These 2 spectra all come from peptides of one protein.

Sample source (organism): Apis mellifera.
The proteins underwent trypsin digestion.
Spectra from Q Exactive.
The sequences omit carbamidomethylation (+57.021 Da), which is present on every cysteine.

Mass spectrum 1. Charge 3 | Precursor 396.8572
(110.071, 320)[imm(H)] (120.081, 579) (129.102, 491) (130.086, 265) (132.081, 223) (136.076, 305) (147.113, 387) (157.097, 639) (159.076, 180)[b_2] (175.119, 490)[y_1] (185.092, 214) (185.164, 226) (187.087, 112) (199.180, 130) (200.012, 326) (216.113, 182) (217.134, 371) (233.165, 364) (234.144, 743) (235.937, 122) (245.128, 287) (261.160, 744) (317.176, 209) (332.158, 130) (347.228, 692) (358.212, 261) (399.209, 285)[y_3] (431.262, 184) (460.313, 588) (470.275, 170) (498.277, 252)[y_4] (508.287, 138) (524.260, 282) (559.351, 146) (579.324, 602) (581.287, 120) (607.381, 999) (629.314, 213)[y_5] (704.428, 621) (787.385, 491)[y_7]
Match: SAGWGTMVSHR
Chance of being right: 99%
Probable co-eluting peptide: SPFILSK (2+), giving y_1 147.113, b_2 185.092, y_2 234.144, b_3 332.158, y_3 347.228, y_4 460.313, y_5 607.381, y_6 704.428

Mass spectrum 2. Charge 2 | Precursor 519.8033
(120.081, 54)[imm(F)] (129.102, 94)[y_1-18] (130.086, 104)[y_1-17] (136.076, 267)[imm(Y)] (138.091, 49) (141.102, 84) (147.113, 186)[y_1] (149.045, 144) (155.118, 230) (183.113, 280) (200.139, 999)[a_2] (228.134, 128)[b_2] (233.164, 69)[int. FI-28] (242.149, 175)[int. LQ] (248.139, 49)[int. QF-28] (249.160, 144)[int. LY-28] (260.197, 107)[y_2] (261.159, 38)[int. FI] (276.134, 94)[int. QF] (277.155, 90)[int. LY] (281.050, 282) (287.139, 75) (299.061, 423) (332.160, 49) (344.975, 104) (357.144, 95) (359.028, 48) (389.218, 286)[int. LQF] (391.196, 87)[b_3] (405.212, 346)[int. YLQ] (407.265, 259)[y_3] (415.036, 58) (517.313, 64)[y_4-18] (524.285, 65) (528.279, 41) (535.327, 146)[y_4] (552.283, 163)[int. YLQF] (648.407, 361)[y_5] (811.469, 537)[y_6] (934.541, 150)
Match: NLYLQFIK
Chance of being right: 99%

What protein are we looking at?
Enolase (LOC552678, A0A7M7SRI2).

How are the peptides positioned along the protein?
NLYLQFIK (280-287), SAGWGTMVSHR (364-374).

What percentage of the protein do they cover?
19 of 435 residues, which is 4%.